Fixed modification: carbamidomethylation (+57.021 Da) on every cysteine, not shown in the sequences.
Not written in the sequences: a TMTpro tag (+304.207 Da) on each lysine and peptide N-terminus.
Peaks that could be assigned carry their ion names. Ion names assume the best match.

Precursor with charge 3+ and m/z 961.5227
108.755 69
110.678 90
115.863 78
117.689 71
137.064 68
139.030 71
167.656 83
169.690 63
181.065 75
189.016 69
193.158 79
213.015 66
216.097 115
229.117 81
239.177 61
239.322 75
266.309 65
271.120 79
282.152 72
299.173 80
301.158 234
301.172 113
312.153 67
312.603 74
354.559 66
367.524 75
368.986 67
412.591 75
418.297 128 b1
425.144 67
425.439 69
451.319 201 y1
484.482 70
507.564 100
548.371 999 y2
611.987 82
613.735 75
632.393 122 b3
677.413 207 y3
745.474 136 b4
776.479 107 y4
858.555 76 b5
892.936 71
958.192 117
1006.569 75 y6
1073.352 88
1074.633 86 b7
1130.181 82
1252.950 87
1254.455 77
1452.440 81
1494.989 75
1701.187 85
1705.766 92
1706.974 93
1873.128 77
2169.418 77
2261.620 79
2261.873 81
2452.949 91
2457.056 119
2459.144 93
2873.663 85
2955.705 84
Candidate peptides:
* IVDIIDTTGSGDVNTATEVEPK | fairly confident, 90%
Modifications: only the fixed ones; Molecular formula: C112[13C]14H210N26[15N]4O45; Theoretical neutral mass: 2881.5417 Da; Cleavages seen: 10 of 21; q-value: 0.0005; Protein's organism: Homo sapiens; Observed mass: 2881.546 Da; Residues the ladder does not order: V2-D3, D6-T7, T8-A16, T17-E18

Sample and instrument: Sample species: Homo sapiens. Experimental condition: run type: fraction series; extract: whole proteome (no phospho-enrichment); tmt channels: vehicle (DMSO) or ALK inhibitor (AL1), monoculture or coculture with fibroblasts, 4 replicates each; fraction: 11. Protease for the digest: trypsin. MS instrument: Q Exactive | fragmentation: HCD.